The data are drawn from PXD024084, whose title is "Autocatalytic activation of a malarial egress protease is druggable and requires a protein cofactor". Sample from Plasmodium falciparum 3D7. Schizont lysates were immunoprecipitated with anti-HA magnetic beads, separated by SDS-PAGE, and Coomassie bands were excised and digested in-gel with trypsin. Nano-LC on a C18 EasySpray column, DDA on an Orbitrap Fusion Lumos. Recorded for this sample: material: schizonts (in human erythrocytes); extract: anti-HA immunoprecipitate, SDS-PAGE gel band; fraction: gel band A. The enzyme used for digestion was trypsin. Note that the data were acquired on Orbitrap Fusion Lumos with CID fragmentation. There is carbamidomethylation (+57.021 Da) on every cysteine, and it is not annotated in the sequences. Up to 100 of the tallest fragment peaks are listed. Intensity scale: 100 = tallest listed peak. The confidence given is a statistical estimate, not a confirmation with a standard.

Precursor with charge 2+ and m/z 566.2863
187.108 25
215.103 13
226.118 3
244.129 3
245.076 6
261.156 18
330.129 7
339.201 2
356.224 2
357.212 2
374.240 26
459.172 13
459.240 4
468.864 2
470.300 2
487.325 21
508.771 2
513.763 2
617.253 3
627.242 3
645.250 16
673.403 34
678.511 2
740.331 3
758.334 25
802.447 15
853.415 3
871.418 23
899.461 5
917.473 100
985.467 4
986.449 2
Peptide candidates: {"N[+0.9840]VDEWILNK": "almost certain"}
PTMs: deamidation on N1; Intensity explained: 96%; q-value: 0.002; Protein: Serine-repeat antigen protein 6 (SERA6, Q9TY96); Observed mass: 1130.558 Da
Ions assigned:
- 261.156: y2 +NK
- 374.240: y3 +L
- 487.325: y4 +I
- 673.403: y5 +W
- 802.447: y6 +E
- 917.473: y7 +D
- 459.240: y7(2+)
- 508.771: y8(2+) +V
- 215.103: b2 +N[+0.9840]V
- 330.129: b3 +D
- 459.172: b4 +E
- 645.250: b5 +W
- 758.334: b6 +I
- 871.418: b7 +L
- 985.467: b8 +N
- 244.129: y2-NH3
- 357.212: y3-NH3
- 470.300: y4-NH3
- 899.461: y7-H2O
- 627.242: b5-H2O
- 740.331: b6-H2O
- 853.415: b7-H2O
- 187.108: a2
- 617.253: a5
- 245.076: internal-DE